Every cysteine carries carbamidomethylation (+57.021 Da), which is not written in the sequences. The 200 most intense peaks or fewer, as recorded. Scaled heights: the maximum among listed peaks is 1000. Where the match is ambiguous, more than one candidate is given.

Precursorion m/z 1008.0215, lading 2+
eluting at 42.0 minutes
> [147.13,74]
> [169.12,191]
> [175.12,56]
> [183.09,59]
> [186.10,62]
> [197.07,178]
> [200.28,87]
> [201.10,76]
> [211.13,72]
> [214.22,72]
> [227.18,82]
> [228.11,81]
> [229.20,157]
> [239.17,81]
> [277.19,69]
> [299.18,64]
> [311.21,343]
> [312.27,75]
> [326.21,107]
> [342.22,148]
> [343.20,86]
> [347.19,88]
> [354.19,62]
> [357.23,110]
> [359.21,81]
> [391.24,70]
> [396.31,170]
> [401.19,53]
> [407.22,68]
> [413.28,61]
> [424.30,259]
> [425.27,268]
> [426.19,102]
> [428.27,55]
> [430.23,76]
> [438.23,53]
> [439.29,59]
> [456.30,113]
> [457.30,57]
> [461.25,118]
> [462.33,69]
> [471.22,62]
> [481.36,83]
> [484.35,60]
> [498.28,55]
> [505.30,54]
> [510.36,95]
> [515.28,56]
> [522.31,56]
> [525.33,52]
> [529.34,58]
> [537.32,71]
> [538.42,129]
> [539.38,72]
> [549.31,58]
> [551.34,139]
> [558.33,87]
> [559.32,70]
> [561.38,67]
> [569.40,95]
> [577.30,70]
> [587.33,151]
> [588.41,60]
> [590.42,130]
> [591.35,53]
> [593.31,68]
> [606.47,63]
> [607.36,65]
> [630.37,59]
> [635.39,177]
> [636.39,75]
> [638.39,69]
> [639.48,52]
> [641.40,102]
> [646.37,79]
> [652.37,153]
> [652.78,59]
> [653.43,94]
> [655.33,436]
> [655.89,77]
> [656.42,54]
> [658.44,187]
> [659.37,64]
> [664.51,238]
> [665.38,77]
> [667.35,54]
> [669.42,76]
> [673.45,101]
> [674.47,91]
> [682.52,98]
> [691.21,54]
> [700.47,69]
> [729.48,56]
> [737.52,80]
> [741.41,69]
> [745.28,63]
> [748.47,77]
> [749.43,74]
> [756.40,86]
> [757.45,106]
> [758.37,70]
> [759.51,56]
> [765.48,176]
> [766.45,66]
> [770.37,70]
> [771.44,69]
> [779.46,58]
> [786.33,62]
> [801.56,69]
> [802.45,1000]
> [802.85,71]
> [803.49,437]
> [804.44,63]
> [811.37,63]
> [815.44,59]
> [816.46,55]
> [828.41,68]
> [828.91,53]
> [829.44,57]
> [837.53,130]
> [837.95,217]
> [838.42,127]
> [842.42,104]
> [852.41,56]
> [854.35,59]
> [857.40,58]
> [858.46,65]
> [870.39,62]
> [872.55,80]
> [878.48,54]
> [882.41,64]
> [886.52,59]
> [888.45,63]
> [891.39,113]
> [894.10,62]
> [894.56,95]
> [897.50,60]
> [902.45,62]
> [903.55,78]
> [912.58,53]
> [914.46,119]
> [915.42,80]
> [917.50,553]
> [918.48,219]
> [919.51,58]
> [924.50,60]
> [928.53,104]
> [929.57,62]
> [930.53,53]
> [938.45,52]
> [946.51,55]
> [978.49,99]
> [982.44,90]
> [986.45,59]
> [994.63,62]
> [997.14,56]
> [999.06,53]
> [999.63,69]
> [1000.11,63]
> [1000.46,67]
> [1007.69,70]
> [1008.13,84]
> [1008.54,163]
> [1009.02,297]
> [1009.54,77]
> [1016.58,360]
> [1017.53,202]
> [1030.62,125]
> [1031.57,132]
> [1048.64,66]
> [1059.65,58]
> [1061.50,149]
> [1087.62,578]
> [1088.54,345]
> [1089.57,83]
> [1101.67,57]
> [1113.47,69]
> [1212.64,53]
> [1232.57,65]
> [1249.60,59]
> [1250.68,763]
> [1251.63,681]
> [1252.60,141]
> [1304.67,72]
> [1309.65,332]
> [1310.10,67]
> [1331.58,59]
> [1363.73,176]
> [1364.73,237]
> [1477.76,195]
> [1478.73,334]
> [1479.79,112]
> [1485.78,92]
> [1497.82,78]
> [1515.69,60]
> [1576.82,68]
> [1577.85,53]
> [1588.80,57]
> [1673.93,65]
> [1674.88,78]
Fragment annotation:
- 147.13: y1
- 347.19: y3
- 461.25: y4
- 590.42: y5
- 802.45: y7
- 917.50: y8
- 1016.58: y9
- 1087.62: y10
- 1250.68: y11
- 1363.73: y12
- 682.52: y12²⁺
- 1477.76: y13
- 1576.82: y14
- 1673.93: y15
- 837.53: y15²⁺
- 229.20: b2
- 342.22: b3
- 439.29: b4
- 538.42: b5
- 652.37: b6
- 765.48: b7
- 928.53: b8
- 211.13: b2-H2O
- 635.39: b6-NH3
- 748.47: b7-NH3
- 510.36: a5
- 737.52: a7
- 591.35: y5 isotope
- 636.39: b6-NH3 isotope
- 766.45: b7 isotope
- 918.48: y8 isotope
- 929.57: b8 isotope
- 1017.53: y9 isotope
- 1088.54: y10 isotope
- 1251.63: y11 isotope
- 1577.85: y14 isotope
- 1674.88: y15 isotope
First choice: IDLPVNLYAVDPDENSLK
Estimated probability: 99%
Mass error: +1.3 ppm | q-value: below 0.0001 | Measured neutral mass: 2014.028 Da

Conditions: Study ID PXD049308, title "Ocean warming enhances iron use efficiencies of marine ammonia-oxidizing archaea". Species: Nitrosopumilus maritimus SCM1. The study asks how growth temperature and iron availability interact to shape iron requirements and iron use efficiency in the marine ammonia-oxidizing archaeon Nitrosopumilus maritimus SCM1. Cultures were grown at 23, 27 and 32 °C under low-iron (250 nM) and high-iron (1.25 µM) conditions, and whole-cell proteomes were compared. Experimental condition: strain: SCM1; material: whole cells; medium: trace metal clean medium with 1 mM ammonia. Proteins were cut into peptides with trypsin. The measurements were made on Orbitrap Fusion. Fragment masses are of low resolution, good to about 0.5 m/z.